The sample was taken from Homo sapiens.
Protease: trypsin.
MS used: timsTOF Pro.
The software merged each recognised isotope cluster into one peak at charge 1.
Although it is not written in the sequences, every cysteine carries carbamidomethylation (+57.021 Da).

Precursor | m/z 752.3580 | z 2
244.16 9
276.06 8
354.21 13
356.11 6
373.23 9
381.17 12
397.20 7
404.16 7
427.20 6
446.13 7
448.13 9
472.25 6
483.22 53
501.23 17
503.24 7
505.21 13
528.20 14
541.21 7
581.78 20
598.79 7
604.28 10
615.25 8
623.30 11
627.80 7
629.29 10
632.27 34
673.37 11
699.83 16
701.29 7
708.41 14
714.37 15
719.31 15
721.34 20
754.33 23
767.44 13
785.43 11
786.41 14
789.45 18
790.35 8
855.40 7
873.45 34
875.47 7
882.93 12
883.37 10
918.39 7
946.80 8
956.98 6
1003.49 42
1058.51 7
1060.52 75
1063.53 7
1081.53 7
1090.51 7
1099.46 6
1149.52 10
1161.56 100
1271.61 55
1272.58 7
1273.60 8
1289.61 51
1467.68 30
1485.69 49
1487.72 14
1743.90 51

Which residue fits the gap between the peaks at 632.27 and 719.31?
Observed 87.04, residue mass 87.03, matched to serine (S).

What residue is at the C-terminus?
K, lysine.

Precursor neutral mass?
Mass (neutral) 1502.701 Da, computed as (m/z − 1.00728) × 2.

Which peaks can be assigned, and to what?
244.16 is y2, 483.22 is b5-H2O, 501.23 is b5, 604.28 is a6, 615.25 is b6-NH3, 632.27 is b6, 701.29 is b7-H2O, 719.31 is b7, 785.43 is y7, 790.35 is b8, 1003.49 is y9, 1060.52 is y10, 1161.56 is y11, 1271.61 is y12-H2O, 1272.58 is y12-NH3, 1289.61 is y12

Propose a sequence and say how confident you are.
DVQTGMSADNLQPK (confidence 0.99)